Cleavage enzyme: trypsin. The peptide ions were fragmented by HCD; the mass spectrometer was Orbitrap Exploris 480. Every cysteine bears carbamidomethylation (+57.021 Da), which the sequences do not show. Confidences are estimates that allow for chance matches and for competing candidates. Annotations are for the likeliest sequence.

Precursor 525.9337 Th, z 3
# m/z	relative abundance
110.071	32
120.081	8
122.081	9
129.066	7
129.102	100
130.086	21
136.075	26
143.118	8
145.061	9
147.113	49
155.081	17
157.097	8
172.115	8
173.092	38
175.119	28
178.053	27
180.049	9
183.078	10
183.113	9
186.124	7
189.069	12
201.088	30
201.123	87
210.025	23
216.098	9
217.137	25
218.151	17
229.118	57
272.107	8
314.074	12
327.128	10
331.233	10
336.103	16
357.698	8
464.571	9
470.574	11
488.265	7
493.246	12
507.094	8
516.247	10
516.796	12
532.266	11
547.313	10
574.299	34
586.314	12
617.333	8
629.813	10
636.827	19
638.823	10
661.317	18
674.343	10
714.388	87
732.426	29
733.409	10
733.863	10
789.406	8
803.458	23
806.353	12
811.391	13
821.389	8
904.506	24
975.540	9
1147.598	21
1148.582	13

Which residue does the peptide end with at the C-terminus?
That is lysine (K).

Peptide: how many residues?
Peptide length = 16 residues.

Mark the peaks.
ion	m/z
y_1 +K	147.113
y_2 +A	218.151
y_3 +L	331.233
y_5 +TD	547.313
y_7 +GK	732.426
y_8 +A	803.458
y_9 +T	904.506
y_10 +A	975.540
y_11²⁺ +G	516.796
y_12 +N[Deamidated]	1147.598
y_12²⁺	574.299
y_13²⁺ +E	638.823
y_14²⁺ +A	674.343
b_2 +VE	229.118
y_1-H2O	129.102
y_1-NH3	130.086
y_13-H2O²⁺	629.813
a_2	201.123

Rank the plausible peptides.
1. VEAEN[Deamidated]GATAGKTDLAK, 0.98

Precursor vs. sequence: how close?
Referenced to the computed m/z of 525.9335, the error is +0.3 ppm.

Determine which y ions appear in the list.
y1, y2, y3, y5, y7, y8, y9, y10, y11, y12, y13 and y14.

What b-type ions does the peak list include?
b2.

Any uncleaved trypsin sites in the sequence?
Yes, 1: after K11.